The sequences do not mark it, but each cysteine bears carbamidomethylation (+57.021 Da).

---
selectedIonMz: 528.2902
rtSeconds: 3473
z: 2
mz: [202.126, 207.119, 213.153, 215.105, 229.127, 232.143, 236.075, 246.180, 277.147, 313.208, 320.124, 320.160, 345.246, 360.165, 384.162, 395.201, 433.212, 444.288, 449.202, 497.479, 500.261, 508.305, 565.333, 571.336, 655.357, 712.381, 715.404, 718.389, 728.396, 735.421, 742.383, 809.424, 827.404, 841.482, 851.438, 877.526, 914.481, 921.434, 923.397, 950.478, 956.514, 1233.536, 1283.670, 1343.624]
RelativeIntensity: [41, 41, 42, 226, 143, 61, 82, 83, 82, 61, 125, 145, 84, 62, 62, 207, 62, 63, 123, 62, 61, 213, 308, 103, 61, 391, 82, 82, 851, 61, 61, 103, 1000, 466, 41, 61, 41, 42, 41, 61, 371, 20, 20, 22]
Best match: VDIYGYVVK [99%]
Monoisotopic mass: 1054.5699 Da | Matched intensity: 45% | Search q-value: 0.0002 | Observed mass: 1054.566 Da | Order not shown by the fragments: V8-K9
Identified fragments:
246.18,y2
345.25,y3
508.31,y4
565.33,y5
728.40,y6
841.48,y7
956.51,y8
215.11,b2
320.16,GYV internal
449.20,DIYG internal

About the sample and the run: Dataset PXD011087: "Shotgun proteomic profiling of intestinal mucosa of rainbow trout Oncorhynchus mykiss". This one is from Oncorhynchus mykiss. Experimental condition: material: posterior intestinal mucosa; treatment: Yersinia ruckeri biotype 1 (CSF007-82) bath exposure; time: 3 days post exposure; extract: FASP tryptic digest. Proteins were cut into peptides with trypsin. Instrument for these spectra: TripleTOF 5600.